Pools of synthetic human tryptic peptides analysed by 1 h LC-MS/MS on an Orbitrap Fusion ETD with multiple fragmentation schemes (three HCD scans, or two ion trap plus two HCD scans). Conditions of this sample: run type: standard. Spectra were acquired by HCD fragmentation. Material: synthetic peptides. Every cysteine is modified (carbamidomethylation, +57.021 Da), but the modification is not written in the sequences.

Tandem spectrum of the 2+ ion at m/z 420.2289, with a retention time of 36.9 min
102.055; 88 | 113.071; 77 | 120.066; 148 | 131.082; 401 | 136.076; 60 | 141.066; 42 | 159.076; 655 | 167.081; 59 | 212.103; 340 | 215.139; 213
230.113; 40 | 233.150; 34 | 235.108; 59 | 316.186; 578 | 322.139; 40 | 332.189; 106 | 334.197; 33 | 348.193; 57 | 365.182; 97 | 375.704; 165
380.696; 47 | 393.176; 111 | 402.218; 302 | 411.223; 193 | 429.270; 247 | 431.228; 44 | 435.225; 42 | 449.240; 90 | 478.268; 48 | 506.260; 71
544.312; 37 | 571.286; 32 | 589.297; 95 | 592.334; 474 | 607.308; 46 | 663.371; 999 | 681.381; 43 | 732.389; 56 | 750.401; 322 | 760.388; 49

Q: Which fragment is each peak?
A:
m/z 102.055: y1-H2O
m/z 120.066: y1
m/z 131.082: a2
m/z 136.076: immonium Y
m/z 141.066: b2-H2O
m/z 159.076: b2
m/z 212.103: b3-H2O
m/z 215.139: y2-H2O
m/z 230.113: b3
m/z 233.150: y2
m/z 235.108: internal AY
m/z 316.186: y3-H2O
m/z 322.139: internal SAY
m/z 334.197: y3
m/z 348.193: internal AYI
m/z 365.182: a4
m/z 393.176: b4
m/z 411.223: precursor-H2O++
m/z 429.270: y4-H2O
m/z 435.225: internal SAYI
m/z 449.240: internal AYIT
m/z 478.268: a5
m/z 506.260: b5
m/z 589.297: b6-H2O
m/z 592.334: y5-H2O
m/z 607.308: b6
m/z 663.371: y6-H2O
m/z 681.381: y6
m/z 750.401: y7-H2O

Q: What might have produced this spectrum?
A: ASAYITLT, probability 0.99

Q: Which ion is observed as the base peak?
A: m/z: 663.371 | Ion: y6-H2O | Description: the last 6 residues (AYITLT), charge 1+ after loss of water